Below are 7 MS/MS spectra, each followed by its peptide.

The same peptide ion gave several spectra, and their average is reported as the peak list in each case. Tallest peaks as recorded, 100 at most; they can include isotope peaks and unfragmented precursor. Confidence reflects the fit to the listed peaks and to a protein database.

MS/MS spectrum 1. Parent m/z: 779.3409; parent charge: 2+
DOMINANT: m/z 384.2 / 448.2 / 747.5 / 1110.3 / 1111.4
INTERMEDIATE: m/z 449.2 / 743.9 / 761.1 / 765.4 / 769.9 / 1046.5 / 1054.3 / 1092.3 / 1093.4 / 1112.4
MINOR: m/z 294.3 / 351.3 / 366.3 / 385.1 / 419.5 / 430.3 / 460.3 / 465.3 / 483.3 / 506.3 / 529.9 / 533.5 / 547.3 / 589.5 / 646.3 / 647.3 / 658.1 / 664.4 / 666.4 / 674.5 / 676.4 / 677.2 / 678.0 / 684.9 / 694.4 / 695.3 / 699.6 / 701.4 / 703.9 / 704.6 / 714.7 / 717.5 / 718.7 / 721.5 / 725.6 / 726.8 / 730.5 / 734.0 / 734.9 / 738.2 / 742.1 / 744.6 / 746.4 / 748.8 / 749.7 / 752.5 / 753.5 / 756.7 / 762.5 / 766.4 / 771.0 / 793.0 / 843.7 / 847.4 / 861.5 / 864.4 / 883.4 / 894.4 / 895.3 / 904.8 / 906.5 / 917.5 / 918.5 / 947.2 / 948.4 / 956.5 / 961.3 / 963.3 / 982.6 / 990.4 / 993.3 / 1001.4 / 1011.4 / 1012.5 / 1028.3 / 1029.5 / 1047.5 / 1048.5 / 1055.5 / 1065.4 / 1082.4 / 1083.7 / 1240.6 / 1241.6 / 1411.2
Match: FGLEGC[Carbamidomethyl]EAM[Oxidation]VPGM[Oxidation]K
P(correct): 0.99
Matched intensity: 38%
From protein: 2-oxoglutarate dehydrogenase, mitochondrial (kgd1, O74378)
Fragment annotation: 351.3 is y3 | 448.2 is y4 | 449.2 is y4 isotope | 547.3 is y5 | 646.3 is b6-H2O | 664.4 is b6 | 676.4 is y6-H2O | 694.4 is y6 | 695.3 is y6 isotope | 765.4 is y7 | 864.4 is b8 | 894.4 is y8 | 895.3 is y8 isotope | 993.3 is b9-H2O | 1011.4 is b9 | 1012.5 is b9 isotope | 1054.3 is y9 | 1055.5 is y9 isotope | 1110.3 is b10 | 1240.6 is y11 | 1241.6 is y11 isotope

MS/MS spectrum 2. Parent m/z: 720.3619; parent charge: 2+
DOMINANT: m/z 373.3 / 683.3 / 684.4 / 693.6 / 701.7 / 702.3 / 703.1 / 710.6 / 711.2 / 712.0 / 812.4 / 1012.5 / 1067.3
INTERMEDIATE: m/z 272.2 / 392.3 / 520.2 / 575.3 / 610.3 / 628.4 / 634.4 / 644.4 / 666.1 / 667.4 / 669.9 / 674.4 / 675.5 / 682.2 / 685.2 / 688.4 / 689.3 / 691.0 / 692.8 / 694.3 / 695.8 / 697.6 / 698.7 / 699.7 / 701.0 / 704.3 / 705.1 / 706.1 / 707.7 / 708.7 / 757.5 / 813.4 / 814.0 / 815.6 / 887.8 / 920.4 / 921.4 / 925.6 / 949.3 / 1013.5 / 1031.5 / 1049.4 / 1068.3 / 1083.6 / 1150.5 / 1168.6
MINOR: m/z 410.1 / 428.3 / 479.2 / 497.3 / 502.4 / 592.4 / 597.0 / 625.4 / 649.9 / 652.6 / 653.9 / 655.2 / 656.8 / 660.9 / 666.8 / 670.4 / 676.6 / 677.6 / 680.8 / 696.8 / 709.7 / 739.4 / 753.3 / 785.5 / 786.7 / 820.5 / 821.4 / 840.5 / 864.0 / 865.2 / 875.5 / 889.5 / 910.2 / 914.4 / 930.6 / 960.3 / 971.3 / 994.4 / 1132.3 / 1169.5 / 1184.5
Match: GPTTASIEYFTPR
P(correct): 0.99
Matched intensity: 33%
From protein: Meiotically up-regulated gene 154 protein (mug154, P87236)
Fragment annotation: 272.2 is y2 | 373.3 is y3 | 410.1 is b5-H2O | 428.3 is b5 | 497.3 is b6-H2O | 502.4 is y4-H2O | 520.2 is y4 | 610.3 is b7-H2O | 628.4 is b7 | 683.3 is y5 | 711.2 is p-H2O 2+ | 739.4 is b8-H2O | 812.4 is y6 | 813.4 is y6 isotope | 920.4 is b9 | 921.4 is b9 isotope | 925.6 is y7 | 1012.5 is y8 | 1013.5 is y8 isotope | 1083.6 is y9 | 1168.6 is b11 | 1169.5 is b11 isotope | 1184.5 is y10

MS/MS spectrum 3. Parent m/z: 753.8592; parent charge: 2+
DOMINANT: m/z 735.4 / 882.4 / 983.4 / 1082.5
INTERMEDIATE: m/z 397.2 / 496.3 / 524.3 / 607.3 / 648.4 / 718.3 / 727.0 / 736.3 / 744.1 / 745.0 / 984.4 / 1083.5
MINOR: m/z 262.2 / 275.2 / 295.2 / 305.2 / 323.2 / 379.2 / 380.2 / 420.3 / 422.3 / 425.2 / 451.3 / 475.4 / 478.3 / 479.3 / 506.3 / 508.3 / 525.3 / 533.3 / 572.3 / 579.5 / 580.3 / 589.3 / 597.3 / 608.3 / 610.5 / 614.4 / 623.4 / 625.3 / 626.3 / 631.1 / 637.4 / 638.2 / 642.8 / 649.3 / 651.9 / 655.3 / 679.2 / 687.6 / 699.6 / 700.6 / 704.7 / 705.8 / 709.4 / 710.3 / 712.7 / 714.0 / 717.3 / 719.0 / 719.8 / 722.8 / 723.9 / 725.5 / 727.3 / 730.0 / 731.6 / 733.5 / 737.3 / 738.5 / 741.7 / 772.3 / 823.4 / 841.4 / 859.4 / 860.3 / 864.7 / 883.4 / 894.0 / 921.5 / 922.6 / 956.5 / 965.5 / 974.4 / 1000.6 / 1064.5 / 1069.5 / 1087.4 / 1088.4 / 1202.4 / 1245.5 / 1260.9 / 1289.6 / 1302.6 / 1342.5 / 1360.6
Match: GFGYVTFSDIDSAK
P(correct): 0.99
Matched intensity: 69%
From protein: Protein gar2 (gar2, P41891)
Fragment annotation: 262.2 is b3 | 305.2 is y3 | 397.2 is a4 | 420.3 is y4 | 425.2 is b4 | 496.3 is a5 | 506.3 is b5-H2O | 524.3 is b5 | 525.3 is b5 isotope | 533.3 is y5 | 597.3 is a6 | 607.3 is b6-H2O | 625.3 is b6 | 626.3 is b6 isotope | 648.4 is y6 | 649.3 is y6 isotope | 718.3 is y7-NH3 | 735.4 is y7 | 736.3 is y7 isotope | 745.0 is p-H2O 2+ | 772.3 is b7 | 841.4 is b8-H2O | 859.4 is b8 | 860.3 is b8 isotope | 882.4 is y8 | 883.4 is y8 isotope | 956.5 is b9-H2O | 965.5 is y9-H2O | 974.4 is b9 | 983.4 is y9 | 984.4 is y9 isotope | 1064.5 is y10-H2O | 1069.5 is b10-H2O | 1082.5 is y10 | 1083.5 is y10 isotope | 1289.6 is b12 | 1302.6 is y12 | 1360.6 is b13

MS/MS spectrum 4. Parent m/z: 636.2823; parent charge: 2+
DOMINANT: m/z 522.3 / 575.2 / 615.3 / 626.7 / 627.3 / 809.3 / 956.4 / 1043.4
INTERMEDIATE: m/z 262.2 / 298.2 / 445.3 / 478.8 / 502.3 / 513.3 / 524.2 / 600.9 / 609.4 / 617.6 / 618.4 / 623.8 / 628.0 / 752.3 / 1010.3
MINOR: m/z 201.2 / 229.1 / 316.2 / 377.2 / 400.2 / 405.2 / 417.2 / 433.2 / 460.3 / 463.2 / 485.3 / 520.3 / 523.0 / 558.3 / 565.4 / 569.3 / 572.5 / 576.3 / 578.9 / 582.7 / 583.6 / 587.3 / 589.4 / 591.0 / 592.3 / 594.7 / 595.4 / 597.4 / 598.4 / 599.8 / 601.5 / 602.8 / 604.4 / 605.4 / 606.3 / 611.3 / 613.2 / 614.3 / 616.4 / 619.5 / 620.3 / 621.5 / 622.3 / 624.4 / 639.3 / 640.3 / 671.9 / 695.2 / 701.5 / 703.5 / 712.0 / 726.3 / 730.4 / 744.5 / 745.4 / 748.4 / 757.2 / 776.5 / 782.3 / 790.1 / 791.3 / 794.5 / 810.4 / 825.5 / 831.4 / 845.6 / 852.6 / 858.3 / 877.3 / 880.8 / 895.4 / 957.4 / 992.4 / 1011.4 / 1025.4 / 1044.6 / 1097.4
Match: DLSFGIDM[Oxidation]DSR
P(correct): 0.99
Matched intensity: 59%
From protein: Uncharacterized ABC transporter ATP-binding protein C16H5.08c (SPBC16H5.08c, O42943)
Fragment annotation: 201.2 is a2 | 229.1 is b2 | 262.2 is y2 | 298.2 is b3-H2O | 316.2 is b3 | 377.2 is y3 | 445.3 is b4-H2O | 463.2 is b4 | 478.8 is y8 2+ | 502.3 is b5-H2O | 513.3 is y9-H2O 2+ | 520.3 is b5 | 522.3 is y9 2+ | 524.2 is y4 | 615.3 is b6-H2O | 616.4 is b6-H2O isotope | 627.3 is p-H2O 2+ | 639.3 is y5 | 640.3 is y5 isotope | 730.4 is b7-H2O | 748.4 is b7 | 752.3 is y6 | 809.3 is y7 | 810.4 is y7 isotope | 877.3 is b8-H2O | 895.4 is b8 | 956.4 is y8 | 957.4 is y8 isotope | 992.4 is b9-H2O | 1010.3 is b9 | 1011.4 is b9 isotope | 1025.4 is y9-H2O | 1043.4 is y9 | 1044.6 is y9 isotope | 1097.4 is b10

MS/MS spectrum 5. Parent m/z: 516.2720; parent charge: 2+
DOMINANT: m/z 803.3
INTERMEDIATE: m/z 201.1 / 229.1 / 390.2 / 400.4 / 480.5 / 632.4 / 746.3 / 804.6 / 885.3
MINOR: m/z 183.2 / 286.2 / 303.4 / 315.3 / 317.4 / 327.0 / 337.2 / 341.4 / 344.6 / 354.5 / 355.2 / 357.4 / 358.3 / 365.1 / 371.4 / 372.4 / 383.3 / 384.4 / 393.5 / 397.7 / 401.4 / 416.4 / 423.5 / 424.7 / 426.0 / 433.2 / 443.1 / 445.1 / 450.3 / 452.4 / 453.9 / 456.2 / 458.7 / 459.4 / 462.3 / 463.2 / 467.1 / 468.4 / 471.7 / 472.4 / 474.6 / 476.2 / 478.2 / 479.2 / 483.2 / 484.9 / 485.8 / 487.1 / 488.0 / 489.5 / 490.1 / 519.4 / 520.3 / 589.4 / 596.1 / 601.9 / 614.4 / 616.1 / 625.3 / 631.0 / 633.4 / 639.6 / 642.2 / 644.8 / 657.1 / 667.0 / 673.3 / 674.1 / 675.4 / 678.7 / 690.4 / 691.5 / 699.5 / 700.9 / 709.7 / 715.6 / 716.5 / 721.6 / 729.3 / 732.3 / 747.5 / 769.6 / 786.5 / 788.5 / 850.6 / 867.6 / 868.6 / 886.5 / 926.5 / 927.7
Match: DLGNLESGVK
P(correct): 0.99
Matched intensity: 45%
From protein: Mitochondrial escape protein 2 (yme2, O94689)
Fragment annotation: 201.1 is a2 | 229.1 is b2 | 390.2 is y4 | 400.4 is b4 | 401.4 is b4 isotope | 625.3 is b6-NH3 | 632.4 is y6 | 633.4 is y6 isotope | 642.2 is b6 | 746.3 is y7 | 786.5 is b8 or y8-NH3 | 803.3 is y8 | 885.3 is b9

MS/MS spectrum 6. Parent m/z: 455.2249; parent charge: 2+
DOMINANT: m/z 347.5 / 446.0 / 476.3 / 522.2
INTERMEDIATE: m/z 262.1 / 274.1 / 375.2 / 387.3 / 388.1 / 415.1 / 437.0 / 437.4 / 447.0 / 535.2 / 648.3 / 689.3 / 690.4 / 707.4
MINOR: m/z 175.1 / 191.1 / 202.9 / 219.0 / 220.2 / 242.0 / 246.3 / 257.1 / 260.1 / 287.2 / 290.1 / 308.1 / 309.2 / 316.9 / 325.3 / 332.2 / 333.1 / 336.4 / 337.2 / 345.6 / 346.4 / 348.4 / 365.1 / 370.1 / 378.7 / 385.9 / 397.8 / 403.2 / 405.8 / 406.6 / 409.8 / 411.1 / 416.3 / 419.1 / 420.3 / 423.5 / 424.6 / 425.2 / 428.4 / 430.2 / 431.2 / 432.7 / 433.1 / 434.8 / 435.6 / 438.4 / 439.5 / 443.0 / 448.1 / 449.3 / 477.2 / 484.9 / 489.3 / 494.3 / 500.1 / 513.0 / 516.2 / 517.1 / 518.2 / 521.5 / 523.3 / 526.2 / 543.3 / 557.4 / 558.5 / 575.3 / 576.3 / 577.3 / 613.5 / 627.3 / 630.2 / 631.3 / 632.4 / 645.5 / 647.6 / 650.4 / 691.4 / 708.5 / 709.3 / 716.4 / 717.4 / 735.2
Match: DSGQFLSR
P(correct): 0.99
Matched intensity: 42%
From protein: Uncharacterized protein C23C11.06c (SPAC23C11.06c, O13912)
Fragment annotation: 175.1 is y1 | 202.9 is b2 | 242.0 is b3-H2O | 260.1 is b3 | 262.1 is y2 | 370.1 is b4-H2O | 375.2 is y3 | 388.1 is b4 | 446.0 is p-H2O 2+ | 517.1 is b5-H2O | 522.2 is y4 | 523.3 is y4 isotope | 535.2 is b5 | 630.2 is b6-H2O | 648.3 is b6 | 650.4 is y5 | 689.3 is y6-H2O | 707.4 is y6 | 708.5 is y6 isotope | 735.2 is b7

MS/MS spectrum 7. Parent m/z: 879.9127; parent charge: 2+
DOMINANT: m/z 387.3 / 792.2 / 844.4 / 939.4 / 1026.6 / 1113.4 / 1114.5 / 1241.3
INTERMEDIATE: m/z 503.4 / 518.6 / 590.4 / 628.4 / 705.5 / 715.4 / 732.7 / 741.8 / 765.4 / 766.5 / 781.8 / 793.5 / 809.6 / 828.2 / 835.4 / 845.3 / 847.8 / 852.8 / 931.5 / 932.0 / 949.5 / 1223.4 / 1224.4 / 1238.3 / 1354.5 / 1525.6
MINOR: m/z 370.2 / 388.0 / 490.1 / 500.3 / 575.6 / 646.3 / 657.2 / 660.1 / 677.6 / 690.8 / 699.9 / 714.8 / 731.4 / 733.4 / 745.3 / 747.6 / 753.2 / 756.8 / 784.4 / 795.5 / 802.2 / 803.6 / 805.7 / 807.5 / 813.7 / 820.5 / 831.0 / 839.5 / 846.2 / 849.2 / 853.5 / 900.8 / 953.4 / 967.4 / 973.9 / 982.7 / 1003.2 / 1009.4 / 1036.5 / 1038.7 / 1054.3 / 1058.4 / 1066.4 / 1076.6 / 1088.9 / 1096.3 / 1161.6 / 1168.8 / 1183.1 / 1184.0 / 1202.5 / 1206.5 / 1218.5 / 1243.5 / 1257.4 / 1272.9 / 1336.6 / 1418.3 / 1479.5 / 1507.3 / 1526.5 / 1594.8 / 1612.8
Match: EFQLQSSFSDSPTASK
P(correct): 0.99
Matched intensity: 50%
From protein: Meiotically up-regulated gene 99 protein, mitochondrial (mug99, Q9P6M7)
Fragment annotation: 387.3 is b3-H2O | 388.0 is b3-NH3 | 490.1 is a4 | 500.3 is b4-H2O | 503.4 is y5 | 590.4 is y6 | 628.4 is b5-H2O | 646.3 is b5 | 705.5 is y7 or a6 | 715.4 is b6-H2O | 733.4 is b6 | 741.8 is y14 2+ | 792.2 is y8 | 802.2 is b7-H2O | 820.5 is b7 | 939.4 is y9 | 949.5 is b8-H2O | 967.4 is b8 | 1009.4 is y10-NH3 | 1026.6 is y10 | 1036.5 is b9-H2O | 1054.3 is b9 | 1113.4 is y11 | 1114.5 is y11 isotope | 1223.4 is y12-H2O | 1224.4 is y12-NH3 | 1241.3 is y12 | 1354.5 is y13 | 1525.6 is b14 | 1526.5 is b14 isotope

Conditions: The sample under study is from Schizosaccharomyces pombe. Fragmentation was done with CID. Fragment m/z values are accurate only to about 0.5.